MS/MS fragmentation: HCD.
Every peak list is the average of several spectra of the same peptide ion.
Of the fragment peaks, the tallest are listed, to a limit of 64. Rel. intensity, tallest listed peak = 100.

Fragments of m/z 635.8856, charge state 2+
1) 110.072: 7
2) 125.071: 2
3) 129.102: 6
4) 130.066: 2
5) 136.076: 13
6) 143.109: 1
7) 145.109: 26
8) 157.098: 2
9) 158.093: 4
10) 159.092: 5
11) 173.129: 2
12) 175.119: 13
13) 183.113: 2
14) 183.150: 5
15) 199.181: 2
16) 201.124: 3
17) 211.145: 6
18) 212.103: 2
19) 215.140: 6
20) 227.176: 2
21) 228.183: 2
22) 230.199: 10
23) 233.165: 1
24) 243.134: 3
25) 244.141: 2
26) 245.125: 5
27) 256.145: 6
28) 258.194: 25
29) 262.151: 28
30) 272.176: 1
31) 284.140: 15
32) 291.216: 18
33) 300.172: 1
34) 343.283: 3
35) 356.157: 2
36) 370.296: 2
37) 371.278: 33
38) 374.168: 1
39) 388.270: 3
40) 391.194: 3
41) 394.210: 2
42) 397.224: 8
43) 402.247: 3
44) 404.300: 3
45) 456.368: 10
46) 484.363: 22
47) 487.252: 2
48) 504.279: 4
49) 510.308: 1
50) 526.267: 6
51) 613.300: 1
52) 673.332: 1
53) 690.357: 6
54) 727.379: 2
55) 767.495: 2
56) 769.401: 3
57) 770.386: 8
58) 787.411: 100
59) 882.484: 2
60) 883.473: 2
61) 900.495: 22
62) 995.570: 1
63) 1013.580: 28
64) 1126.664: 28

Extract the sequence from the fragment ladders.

A precursor at m/z 635.8856 with charge 2+ means a neutral mass of 1269.757 Da.

y fragments, read from the C-terminus, starting with one water and one proton (19.018):
y1 175.119: +156.101 = R
y2 262.151: +87.032 = S
y3 391.194: +129.043 = E
y4 504.279: +113.085 = L/I
y5 690.357: +186.078 = W
y6 787.411: +97.054 = P
y7 900.495: +113.084 = L/I
y8 1013.580: +113.085 = L/I
Delta (MH+ - last y): 257.18 = L/I with the terminal +144.10

With a proton (1.007) as the starting point, the b ladder from the N-terminus reads:
b1 258.194: +257.187 = L/I with the terminal +144.10
b2 371.278: +113.084 = L/I
b3 484.363: +113.085 = L/I
b5 767.495: +283.132 = possibly P + W (order not shown)

The peptide (+144.10)-LLLPWLESR is the match, with a theoretical mass of 1269.757 Da. The steps do not tell L from I, so the letters chosen there are not shown by the ladders.

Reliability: 99%
Annotated peaks:
175.119,y(1)
262.151,y(2)
391.194,y(3)
504.279,y(4)
690.357,y(5)
787.411,y(6)
394.210,y(6) 2+
900.495,y(7)
1013.580,y(8)
258.194,b(1)
371.278,b(2)
484.363,b(3)
767.495,b(5)
158.093,y(1)-NH3
244.141,y(2)-H2O
245.125,y(2)-NH3
374.168,y(3)-NH3
487.252,y(4)-NH3
673.332,y(5)-NH3
769.401,y(6)-H2O
770.386,y(6)-NH3
882.484,y(7)-H2O
883.473,y(7)-NH3
995.570,y(8)-H2O
230.199,a(1)
343.283,a(2)
456.368,a(3)
183.150,int LP-CO
199.181,int LL-CO
211.145,int LP
215.140,int LE-CO
227.176,int LL
243.134,int LE
256.145,int PW-CO
272.176,int WL-CO
284.140,int PW
300.172,int WL
397.224,int LPW
510.308,int LLPW
526.267,int PWLE
613.300,int PWLES
159.092,imm. W
145.109,whole tag